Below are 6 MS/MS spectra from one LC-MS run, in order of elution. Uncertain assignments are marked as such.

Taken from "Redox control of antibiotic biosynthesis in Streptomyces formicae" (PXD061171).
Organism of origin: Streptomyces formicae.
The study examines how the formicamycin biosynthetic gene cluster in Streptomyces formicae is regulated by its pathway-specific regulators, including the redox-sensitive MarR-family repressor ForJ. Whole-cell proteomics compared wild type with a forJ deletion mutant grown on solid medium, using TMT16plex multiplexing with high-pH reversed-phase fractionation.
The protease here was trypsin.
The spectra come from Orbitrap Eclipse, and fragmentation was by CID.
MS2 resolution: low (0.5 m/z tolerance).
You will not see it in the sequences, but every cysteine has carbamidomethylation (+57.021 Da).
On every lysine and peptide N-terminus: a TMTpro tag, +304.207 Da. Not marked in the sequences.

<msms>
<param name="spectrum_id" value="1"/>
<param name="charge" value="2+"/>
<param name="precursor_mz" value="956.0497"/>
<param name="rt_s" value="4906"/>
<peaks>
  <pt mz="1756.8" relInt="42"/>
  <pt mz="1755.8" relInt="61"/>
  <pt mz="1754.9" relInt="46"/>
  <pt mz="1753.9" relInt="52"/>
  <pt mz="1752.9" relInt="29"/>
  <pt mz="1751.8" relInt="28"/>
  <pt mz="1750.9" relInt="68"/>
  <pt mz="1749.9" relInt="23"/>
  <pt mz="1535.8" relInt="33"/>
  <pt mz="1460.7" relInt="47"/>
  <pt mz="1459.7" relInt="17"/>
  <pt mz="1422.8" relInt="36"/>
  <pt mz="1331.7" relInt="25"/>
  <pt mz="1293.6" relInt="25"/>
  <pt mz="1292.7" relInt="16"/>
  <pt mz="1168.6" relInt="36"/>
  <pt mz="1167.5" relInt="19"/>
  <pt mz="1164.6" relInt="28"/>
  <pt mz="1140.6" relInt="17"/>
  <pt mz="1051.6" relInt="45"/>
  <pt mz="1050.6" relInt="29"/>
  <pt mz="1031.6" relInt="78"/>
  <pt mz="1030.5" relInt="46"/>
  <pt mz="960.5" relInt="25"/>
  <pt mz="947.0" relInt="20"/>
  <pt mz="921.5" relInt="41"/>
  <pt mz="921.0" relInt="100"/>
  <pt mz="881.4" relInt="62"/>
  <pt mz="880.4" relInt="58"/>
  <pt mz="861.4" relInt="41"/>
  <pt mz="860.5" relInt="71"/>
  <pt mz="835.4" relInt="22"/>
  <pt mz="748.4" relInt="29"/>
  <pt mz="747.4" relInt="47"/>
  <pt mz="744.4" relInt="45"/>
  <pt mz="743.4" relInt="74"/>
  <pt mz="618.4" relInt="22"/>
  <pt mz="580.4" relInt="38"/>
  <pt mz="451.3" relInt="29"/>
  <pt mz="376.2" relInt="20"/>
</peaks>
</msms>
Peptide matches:
1) AIEEIVAHYEK selected as M+1	99%
Modifications: only the fixed ones
Backbone bonds with an ion: 8 of 10
Protein match: VWFA domain-containing protein (KY5_4166c, A0A291QCI0)
Annotation: [(376.2, "b1"), (451.3, "y1"), (580.4, "y2"), (618.4, "b3"), (743.4, "y3"), (744.4, "y3 13C"), (747.4, "b4"), (748.4, "b4 13C"), (860.5, "b5"), (861.4, "b5 13C"), (880.4, "y4"), (1030.5, "b7"), (1050.6, "y6"), (1167.5, "b8"), (1292.7, "y8"), (1459.7, "b10")]

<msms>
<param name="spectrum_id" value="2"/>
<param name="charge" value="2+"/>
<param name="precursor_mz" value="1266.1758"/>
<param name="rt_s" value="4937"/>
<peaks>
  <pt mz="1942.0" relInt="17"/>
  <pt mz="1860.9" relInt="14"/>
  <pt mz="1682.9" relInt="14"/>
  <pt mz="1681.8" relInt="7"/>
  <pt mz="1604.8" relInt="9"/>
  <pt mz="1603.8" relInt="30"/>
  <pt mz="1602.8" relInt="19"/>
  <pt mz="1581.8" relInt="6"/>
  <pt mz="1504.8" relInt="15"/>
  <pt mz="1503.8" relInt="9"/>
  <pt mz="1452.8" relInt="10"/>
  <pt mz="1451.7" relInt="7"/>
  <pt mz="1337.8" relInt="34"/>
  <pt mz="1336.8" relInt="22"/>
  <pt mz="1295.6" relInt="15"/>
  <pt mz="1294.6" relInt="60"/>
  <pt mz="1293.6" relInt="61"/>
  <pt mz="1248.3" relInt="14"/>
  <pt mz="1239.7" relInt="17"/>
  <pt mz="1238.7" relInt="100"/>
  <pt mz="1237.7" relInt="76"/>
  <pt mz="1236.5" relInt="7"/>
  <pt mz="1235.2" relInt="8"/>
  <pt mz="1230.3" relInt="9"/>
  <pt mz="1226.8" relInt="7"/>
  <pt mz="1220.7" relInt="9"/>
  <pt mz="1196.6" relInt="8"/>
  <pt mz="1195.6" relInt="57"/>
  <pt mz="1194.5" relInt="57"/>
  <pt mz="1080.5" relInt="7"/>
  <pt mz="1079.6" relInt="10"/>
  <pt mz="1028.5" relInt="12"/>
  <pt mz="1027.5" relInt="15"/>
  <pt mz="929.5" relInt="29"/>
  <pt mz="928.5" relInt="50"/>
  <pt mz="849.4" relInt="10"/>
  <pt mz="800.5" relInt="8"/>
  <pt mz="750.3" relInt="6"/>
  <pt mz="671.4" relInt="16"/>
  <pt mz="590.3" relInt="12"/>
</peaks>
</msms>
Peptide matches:
1) VADCVTEDVPLVGAEGYK selected as M+1	99%
Modifications: only the fixed ones
Backbone bonds with an ion: 10 of 17
Protein match: glycerol-3-phosphate dehydrogenase (KY5_4861, A0A291QDU9)
Annotation: [(590.3, "b3"), (671.4, "y3"), (750.3, "b4"), (800.5, "y4"), (849.4, "b5"), (928.5, "y6"), (929.5, "y6 13C"), (1027.5, "y7"), (1079.6, "b7"), (1080.5, "b7 13C"), (1194.5, "b8"), (1220.7, "y9-NH3"), (1237.7, "y9"), (1293.6, "b9"), (1294.6, "b9 13C"), (1336.8, "y10"), (1451.7, "y11"), (1503.8, "b11"), (1602.8, "b12"), (1681.8, "y13")]

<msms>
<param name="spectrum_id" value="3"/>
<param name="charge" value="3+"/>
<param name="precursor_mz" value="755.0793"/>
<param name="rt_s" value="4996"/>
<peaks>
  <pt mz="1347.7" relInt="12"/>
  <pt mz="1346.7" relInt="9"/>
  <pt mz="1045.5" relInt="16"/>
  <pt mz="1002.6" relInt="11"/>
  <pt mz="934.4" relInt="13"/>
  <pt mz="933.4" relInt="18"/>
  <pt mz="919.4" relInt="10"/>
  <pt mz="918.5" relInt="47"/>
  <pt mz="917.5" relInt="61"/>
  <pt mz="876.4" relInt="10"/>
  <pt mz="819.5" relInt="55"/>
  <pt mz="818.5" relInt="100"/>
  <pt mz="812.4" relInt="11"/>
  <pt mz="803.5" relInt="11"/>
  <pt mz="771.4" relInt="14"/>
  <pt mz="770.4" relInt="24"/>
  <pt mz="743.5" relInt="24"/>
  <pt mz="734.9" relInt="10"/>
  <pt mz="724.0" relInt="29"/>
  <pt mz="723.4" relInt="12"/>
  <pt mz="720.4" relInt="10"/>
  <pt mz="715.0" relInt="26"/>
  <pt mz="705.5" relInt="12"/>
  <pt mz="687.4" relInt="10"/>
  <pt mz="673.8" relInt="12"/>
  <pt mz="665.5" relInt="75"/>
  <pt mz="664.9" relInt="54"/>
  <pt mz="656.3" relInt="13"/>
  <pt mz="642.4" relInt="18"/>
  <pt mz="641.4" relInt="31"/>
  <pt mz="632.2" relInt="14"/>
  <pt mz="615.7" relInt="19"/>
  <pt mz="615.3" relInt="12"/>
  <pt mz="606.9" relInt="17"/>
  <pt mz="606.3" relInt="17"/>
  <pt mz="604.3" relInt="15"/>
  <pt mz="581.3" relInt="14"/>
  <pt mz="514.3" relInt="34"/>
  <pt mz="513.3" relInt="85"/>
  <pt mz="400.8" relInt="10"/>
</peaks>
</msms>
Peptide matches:
1) N[Deamidated]AITLPSGTSVFEQPAGLR	85%
Modifications: deamidation on N1
Backbone bonds with an ion: 10 of 18
Protein match: phospholipase C (KY5_5660, A0A291QGJ5)
Annotation: [(513.3, "y5"), (514.3, "y5 13C"), (581.3, "b9++"), (604.3, "b3"), (615.3, "b10-H2O++"), (641.4, "y6"), (664.9, "b11-H2O++"), (673.8, "b11++"), (687.4, "b4-H2O"), (705.5, "b4"), (723.4, "y14++"), (770.4, "y7"), (771.4, "y7 13C"), (812.4, "b13++"), (818.5, "b5"), (819.5, "b5 13C"), (876.4, "b14++"), (917.5, "y8"), (1002.6, "b7"), (1045.5, "b18++"), (1346.7, "b11")]

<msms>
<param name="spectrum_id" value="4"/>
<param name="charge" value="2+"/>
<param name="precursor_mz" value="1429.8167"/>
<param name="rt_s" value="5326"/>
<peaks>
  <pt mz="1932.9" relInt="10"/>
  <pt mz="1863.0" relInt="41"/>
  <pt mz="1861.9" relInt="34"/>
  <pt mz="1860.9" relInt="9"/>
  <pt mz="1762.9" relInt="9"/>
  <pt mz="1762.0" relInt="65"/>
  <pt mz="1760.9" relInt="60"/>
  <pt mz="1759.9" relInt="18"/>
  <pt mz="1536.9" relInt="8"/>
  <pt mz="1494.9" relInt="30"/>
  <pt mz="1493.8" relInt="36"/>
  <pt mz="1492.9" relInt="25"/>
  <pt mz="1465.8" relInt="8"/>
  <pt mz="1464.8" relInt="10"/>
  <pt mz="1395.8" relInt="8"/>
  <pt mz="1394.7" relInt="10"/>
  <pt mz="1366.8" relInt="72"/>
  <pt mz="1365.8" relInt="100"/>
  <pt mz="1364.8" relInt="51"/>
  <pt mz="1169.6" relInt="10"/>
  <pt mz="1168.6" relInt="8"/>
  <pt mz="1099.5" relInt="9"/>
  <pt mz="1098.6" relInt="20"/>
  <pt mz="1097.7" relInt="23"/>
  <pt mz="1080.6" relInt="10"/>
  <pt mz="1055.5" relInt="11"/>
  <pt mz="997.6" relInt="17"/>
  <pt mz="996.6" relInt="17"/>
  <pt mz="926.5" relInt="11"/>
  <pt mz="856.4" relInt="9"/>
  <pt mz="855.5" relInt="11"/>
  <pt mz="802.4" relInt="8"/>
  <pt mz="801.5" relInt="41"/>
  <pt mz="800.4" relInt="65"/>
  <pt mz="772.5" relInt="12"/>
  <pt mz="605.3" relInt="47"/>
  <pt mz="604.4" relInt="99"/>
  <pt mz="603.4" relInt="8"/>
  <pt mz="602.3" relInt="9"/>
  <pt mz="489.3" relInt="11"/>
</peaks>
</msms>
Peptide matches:
1) ALDPVPVTPQAVPVLEAGPVPTQTR selected as M+2	85%
Modifications: only the fixed ones
Backbone bonds with an ion: 11 of 24
Protein match: Transcriptional regulator, AraC family (KY5_2932, A0A291Q826)
Annotation: [(489.3, "b2"), (602.3, "y5"), (604.4, "b3"), (605.3, "b3 13C"), (772.5, "a5"), (800.4, "b5"), (801.5, "b5 13C"), (855.5, "y8"), (926.5, "y9"), (996.6, "b7"), (1055.5, "y10"), (1080.6, "b8-NH3"), (1097.7, "b8"), (1098.6, "b8 13C"), (1168.6, "y11"), (1364.8, "y13"), (1365.8, "a11"), (1464.8, "a12"), (1492.9, "b12"), (1759.9, "y17"), (1860.9, "y18")]

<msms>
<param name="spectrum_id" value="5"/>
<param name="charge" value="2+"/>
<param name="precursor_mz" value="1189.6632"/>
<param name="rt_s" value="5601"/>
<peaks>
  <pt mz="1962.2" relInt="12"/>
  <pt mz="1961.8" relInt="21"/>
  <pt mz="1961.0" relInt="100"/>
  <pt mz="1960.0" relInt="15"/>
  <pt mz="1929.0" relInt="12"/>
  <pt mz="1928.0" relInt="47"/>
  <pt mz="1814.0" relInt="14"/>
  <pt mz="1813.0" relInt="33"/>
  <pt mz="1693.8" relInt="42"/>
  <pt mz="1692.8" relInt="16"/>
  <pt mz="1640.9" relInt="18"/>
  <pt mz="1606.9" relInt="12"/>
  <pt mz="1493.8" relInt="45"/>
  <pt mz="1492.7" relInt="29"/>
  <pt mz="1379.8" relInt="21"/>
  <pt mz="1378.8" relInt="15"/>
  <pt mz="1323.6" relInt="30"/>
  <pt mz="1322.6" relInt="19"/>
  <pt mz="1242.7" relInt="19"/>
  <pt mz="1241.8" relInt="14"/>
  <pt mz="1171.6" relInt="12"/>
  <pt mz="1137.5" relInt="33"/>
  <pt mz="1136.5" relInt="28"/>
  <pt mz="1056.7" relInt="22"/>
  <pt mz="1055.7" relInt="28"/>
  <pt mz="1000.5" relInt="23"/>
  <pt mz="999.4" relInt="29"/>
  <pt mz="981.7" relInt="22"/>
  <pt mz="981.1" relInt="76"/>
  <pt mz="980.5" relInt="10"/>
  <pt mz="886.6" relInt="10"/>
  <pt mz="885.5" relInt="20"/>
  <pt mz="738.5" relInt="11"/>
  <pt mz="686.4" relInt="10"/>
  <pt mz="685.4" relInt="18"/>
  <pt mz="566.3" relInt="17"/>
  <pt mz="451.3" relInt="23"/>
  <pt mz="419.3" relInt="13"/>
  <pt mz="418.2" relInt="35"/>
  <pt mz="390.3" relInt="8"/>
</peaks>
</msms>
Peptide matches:
1) LPAVSLGLWHNFGDDK selected as M+1	90%
2) LPAVSLGLWHN[Deamidated]FGDDK	5%
Modifications: only the fixed ones
Backbone bonds with an ion: 9 of 15
Protein match: Putative ion channel subunit (KY5_5152c, A0A291QED4)
Annotation under the best match: [(390.3, "a1"), (418.2, "b1"), (419.3, "b1 13C"), (451.3, "y1"), (566.3, "y2"), (685.4, "b4"), (738.5, "y4"), (885.5, "y5 or b6"), (980.5, "y15++"), (999.4, "y6"), (1000.5, "y6 13C"), (1055.7, "b8"), (1056.7, "b8 13C"), (1136.5, "y7"), (1241.8, "b9"), (1322.6, "y8"), (1378.8, "b10"), (1492.7, "y10"), (1692.8, "y12"), (1960.0, "y15")]

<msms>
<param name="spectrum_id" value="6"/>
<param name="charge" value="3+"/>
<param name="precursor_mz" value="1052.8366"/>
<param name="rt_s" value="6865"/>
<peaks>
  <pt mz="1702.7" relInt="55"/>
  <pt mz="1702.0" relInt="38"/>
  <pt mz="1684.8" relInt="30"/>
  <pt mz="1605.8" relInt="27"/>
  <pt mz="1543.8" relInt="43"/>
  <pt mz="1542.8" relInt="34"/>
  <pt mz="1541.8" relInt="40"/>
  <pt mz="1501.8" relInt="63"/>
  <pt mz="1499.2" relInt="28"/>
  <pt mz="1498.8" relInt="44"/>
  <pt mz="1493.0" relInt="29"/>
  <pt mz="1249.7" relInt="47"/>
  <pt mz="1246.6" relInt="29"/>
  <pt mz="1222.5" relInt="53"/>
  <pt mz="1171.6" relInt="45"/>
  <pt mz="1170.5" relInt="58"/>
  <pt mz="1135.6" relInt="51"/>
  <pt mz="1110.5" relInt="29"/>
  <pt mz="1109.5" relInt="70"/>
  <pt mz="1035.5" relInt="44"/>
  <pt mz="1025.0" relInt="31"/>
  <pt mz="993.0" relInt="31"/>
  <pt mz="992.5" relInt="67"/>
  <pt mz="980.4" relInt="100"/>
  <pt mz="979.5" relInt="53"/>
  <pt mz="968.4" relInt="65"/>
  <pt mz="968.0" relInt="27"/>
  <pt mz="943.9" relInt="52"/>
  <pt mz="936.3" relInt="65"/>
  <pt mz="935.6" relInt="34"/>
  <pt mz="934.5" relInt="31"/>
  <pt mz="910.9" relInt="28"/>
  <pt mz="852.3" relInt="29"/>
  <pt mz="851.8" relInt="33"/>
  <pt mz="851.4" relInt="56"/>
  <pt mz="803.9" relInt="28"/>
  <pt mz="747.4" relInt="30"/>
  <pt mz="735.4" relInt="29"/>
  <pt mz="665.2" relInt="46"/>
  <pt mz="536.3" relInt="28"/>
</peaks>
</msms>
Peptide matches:
1) LSDDVDSVLDEIDDVLEEN[Deamidated]AEDFVR	80%
Annotation: [(536.3, "y4"), (665.2, "y5"), (735.4, "b4"), (851.4, "y7"), (968.4, "b15++"), (980.4, "y8"), (1109.5, "y9"), (1110.5, "y9 13C"), (1135.6, "b8"), (1222.5, "y10"), (1246.6, "b20++"), (1605.8, "b12")]